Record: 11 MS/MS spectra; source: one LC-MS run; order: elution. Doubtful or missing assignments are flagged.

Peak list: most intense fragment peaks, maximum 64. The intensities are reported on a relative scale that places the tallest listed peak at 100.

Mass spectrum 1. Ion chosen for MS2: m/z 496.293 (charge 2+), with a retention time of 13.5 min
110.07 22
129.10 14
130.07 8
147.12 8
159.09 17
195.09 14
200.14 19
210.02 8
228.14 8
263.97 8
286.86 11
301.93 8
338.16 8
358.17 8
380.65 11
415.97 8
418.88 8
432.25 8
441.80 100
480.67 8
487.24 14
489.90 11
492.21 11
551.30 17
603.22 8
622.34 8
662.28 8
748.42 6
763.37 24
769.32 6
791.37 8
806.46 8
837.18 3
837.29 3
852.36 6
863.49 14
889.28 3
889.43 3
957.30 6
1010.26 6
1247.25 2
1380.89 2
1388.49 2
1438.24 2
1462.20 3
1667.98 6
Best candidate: KGLAAHAAPR
How sure: 0.80
Precursor neutral mass: 990.571 Da
Explained peaks: imm(H) = 110.07; y5 = 551.30; y9 = 863.49; y9^2+ = 432.25; y6 = 622.34; y8 = 806.46

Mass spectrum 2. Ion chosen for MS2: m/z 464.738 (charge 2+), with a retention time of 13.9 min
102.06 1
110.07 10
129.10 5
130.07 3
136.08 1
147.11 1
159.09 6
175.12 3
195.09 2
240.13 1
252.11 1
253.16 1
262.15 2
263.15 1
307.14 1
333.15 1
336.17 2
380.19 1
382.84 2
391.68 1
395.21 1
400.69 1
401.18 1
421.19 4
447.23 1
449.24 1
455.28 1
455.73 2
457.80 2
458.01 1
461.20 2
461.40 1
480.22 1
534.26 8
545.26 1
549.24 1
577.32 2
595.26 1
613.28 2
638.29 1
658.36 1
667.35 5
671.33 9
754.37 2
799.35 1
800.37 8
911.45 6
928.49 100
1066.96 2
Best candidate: KEHIMDR
How sure: 0.75
Precursor neutral mass: 927.461 Da
Explained peaks: imm(H) = 110.07; y5 = 671.33; y4 = 534.26; y6 = 800.37; y3 = 421.19; y1 = 175.12; y5^2+ = 336.17; precursor-H2O^2+ = 455.73; b6 = 754.37; y6^2+ = 400.69; y6-H2O^2+ = 391.68; b2-H2O = 240.13; imm(E) = 102.06; b3 = 395.21

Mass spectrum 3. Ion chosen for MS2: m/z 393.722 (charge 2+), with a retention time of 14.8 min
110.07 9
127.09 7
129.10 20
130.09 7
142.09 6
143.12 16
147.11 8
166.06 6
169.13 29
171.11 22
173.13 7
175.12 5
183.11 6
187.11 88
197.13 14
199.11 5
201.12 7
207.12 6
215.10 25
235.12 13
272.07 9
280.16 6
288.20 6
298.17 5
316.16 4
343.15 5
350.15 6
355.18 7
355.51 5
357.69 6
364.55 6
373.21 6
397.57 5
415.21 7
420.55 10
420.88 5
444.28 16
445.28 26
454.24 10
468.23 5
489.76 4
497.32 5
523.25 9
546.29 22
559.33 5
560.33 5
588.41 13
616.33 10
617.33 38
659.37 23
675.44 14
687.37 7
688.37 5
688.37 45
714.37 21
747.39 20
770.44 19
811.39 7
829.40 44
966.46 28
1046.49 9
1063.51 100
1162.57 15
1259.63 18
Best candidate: VAGDPSIK
How sure: 0.80
Precursor neutral mass: 785.429 Da
Explained peaks: b2 = 171.11; y1-H2O = 129.10; y4 = 444.28; a2 = 143.12; y6 = 616.33; y1 = 147.11; y7 = 687.37; y5^2+ = 280.16; b4 = 343.15

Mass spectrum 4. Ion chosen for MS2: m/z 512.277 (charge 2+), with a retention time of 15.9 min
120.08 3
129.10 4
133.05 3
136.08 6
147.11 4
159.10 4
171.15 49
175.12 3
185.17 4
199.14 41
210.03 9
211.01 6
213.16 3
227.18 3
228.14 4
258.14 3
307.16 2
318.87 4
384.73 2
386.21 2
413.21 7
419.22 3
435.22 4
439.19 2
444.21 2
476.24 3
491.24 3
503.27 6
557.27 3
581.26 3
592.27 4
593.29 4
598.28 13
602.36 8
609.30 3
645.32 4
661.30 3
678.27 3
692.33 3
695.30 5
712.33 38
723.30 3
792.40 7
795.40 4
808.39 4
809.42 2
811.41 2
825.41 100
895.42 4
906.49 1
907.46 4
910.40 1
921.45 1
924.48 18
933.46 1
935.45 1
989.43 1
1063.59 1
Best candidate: VVINYNSSK
How sure: 0.95
Modifications: none
Elemental formula: C45H74N12O15
Precursor neutral mass: 1022.539 Da
Explained peaks: y7 = 825.41; a2 = 171.15; b2 = 199.14; y6 = 712.33; y8 = 924.48; y5 = 598.28; y7^2+ = 413.21; precursor-H2O^2+ = 503.27; imm(Y) = 136.08; y6-NH3 = 695.30; y7-NH3 = 808.39; internal VI-CO = 185.17; y1 = 147.11; y4 = 435.22; y8-NH3 = 907.46; internal VI = 213.16; y5-NH3 = 581.26

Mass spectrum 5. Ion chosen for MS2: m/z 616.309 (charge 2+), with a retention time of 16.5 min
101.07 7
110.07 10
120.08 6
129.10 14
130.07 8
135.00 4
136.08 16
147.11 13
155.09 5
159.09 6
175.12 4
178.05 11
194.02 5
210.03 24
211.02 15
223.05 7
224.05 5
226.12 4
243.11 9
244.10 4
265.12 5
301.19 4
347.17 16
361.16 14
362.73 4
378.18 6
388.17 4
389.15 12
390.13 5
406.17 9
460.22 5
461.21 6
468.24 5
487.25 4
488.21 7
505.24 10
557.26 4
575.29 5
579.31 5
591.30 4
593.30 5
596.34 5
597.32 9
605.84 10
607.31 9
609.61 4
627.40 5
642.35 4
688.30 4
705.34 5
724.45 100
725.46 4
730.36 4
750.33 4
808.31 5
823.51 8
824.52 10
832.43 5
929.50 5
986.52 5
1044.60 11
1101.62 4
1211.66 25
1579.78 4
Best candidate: unidentified
Precursor neutral mass: 1230.603 Da

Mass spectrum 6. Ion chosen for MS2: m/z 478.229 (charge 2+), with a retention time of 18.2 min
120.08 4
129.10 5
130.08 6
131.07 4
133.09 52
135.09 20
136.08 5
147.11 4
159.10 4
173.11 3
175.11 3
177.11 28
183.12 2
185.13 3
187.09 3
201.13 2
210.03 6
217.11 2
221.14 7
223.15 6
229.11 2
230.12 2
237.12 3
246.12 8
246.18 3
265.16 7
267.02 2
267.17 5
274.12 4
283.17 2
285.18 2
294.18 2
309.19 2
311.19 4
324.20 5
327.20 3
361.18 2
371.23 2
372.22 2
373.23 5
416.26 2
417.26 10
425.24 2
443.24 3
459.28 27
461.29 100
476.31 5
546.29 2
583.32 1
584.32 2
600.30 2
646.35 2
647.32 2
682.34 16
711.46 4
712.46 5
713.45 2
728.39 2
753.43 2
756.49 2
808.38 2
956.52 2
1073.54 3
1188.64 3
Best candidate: no confident match
Precursor neutral mass: 954.443 Da

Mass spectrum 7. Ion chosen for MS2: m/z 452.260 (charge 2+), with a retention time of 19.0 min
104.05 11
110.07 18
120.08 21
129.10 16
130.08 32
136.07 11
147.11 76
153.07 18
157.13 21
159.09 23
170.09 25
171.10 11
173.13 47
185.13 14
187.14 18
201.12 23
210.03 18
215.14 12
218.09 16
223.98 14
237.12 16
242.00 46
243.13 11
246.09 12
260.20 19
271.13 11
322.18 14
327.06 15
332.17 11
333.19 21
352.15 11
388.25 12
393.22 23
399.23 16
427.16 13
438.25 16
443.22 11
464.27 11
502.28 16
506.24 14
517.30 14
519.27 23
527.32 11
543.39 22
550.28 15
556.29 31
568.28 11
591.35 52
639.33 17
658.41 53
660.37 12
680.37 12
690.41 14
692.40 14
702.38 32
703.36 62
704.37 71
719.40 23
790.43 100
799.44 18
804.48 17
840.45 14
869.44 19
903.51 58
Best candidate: none found
Precursor neutral mass: 902.505 Da

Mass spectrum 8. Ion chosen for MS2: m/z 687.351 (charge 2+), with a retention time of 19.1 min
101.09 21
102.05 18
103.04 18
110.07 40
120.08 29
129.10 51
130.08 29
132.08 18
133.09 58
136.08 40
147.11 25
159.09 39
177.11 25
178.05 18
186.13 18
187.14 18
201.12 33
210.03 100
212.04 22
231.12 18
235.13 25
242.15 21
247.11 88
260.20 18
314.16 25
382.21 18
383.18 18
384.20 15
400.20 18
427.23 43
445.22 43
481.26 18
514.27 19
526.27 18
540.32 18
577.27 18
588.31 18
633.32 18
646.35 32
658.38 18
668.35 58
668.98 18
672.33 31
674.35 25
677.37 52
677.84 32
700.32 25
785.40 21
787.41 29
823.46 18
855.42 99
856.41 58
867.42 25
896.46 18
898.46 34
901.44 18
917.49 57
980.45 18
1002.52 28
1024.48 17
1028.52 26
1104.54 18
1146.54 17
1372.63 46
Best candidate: unassigned
Precursor neutral mass: 1372.687 Da

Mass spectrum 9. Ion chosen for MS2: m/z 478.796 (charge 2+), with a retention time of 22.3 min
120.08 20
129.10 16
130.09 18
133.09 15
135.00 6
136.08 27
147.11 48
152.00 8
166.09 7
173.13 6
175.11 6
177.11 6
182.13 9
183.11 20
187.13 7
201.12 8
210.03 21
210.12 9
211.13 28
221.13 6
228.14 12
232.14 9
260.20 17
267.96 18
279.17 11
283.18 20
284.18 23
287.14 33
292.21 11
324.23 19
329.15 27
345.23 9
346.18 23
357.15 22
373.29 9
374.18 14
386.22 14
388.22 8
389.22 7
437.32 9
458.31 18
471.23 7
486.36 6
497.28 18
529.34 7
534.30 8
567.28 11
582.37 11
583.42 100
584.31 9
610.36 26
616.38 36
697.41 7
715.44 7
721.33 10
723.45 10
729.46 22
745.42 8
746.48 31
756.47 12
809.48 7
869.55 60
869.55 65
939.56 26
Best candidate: EPFPLLIK
How sure: 0.65
Precursor neutral mass: 955.577 Da
Explained peaks: y5 = 583.42; y1 = 147.11; a3 = 346.18; imm(F) = 120.08; internal PLL = 324.23; y1-NH3 = 130.09; y2 = 260.20; y1-H2O = 129.10; b3 = 374.18; y5^2+ = 292.21; b5 = 584.31; y3 = 373.29; internal PLLI = 437.32; b6 = 697.41; b4 = 471.23; y4 = 486.36

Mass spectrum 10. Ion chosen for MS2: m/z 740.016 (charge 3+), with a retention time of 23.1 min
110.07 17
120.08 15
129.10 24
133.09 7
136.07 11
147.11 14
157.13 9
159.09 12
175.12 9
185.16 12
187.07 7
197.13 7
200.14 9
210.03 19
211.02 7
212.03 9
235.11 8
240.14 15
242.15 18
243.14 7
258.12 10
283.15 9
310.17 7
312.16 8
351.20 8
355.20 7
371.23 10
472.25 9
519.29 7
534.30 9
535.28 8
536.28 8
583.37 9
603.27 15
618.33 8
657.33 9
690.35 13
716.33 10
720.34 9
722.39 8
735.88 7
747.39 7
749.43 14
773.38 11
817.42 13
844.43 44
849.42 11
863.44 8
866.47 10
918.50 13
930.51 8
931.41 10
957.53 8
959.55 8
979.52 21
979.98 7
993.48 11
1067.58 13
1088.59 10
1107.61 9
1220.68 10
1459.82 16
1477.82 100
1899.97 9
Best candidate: HSATLFLTVDAMNVDPDDTR
How sure: 0.45
Precursor neutral mass: 2217.026 Da
Explained peaks: imm(H) = 110.07; imm(F) = 120.08; y5 = 603.27; y8 = 931.41; b6 = 657.33; y1 = 175.12

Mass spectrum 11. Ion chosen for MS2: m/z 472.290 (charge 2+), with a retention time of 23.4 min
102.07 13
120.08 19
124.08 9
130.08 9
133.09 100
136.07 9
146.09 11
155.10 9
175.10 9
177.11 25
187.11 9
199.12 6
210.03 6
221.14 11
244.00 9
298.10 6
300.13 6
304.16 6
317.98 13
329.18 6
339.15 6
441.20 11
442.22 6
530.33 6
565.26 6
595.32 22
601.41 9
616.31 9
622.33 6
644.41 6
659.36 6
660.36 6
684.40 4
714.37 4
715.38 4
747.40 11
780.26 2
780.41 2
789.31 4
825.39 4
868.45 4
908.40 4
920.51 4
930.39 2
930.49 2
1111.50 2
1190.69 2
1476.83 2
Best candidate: not identified
Precursor neutral mass: 942.565 Da

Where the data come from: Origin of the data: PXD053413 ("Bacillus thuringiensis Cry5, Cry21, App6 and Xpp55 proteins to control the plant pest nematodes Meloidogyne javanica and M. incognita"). The sample was prepared from Bacillus thuringiensis. For digestion, trypsin was used. The instrument in this experiment was TripleTOF 6600.